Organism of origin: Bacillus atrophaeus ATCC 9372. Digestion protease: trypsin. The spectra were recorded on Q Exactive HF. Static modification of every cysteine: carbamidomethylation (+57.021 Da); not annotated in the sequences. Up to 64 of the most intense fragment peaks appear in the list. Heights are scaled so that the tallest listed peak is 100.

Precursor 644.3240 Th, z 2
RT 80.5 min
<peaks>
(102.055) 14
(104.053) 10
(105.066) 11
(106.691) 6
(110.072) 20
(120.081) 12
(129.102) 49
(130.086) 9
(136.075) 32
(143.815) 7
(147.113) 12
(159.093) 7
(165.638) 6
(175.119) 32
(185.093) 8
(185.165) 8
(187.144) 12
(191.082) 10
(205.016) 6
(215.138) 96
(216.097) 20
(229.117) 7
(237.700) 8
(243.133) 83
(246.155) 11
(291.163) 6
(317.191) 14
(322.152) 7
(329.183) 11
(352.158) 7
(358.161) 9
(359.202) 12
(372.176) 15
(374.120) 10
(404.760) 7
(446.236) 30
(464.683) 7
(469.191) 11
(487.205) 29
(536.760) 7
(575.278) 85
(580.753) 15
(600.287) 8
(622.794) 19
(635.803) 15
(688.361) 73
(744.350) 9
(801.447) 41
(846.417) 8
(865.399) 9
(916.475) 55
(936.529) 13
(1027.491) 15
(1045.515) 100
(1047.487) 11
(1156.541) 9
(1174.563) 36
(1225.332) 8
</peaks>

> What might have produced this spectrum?
IEEDLIEEAAR, 0.99

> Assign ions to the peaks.
1045.52 (y9); 215.14 (a2); 575.28 (y5); 243.13 (b2); 688.36 (y6); 916.48 (y8); 801.45 (y7); 1174.56 (y10); 175.12 (y1); 446.24 (y4); 487.21 (b4); 372.18 (b3); 102.06 (immonium E); 317.19 (y3); 246.16 (y2); 469.19 (b4-H2O); 374.12 (EED internal); 358.16 (EDL internal); 1156.54 (y10-H2O); 600.29 (b5); 229.12 (DL internal)